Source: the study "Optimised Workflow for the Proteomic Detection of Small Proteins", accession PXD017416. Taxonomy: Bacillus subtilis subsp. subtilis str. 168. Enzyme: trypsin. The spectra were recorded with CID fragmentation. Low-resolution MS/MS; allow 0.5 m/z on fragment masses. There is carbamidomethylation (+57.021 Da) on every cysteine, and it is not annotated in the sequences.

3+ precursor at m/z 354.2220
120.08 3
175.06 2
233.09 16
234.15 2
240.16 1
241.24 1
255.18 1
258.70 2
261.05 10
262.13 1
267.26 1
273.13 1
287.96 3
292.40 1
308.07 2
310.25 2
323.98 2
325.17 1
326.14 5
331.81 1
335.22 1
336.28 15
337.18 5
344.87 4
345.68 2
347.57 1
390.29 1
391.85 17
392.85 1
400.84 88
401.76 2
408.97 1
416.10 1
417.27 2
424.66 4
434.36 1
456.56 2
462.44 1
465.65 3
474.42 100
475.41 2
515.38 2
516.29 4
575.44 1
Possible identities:
- IFEGVVIKR	confident, 98%
Modifications: none
Chemical formula: C50H85N13O12
Theoretical neutral mass: 1059.6441 Da
Source protein: Large ribosomal subunit protein bL19 (rplS, O31742)
Residues: 42-50
Marked peaks:
120.08 3 Imm-F
175.06 2 ?
233.09 16 a2
234.15 2 ?
240.16 1 ?
241.24 1 ?
255.18 1 ?
258.70 2 ?
261.05 10 b2
262.13 1 ?
267.26 1 ?
273.13 1 ?
287.96 3 ?
292.40 1 ?
308.07 2 ?
310.25 2 ?
323.98 2 ?
325.17 1 ?
326.14 5 ?
331.81 1 ?
335.22 1 ?
336.28 15 y6 2+
337.18 5 ?
344.87 4 ?
345.68 2 ?
347.57 1 ?
390.29 1 ?
391.85 17 y7-H2O 2+
392.85 1 ?
400.84 88 y7 2+
401.76 2 ?
408.97 1 ?
416.10 1 ?
417.27 2 ?
424.66 4 ?
434.36 1 ?
456.56 2 ?
462.44 1 ?
465.65 3 ?
474.42 100 y8 2+
475.41 2 ?
515.38 2 ?
516.29 4 ?
575.44 1 ?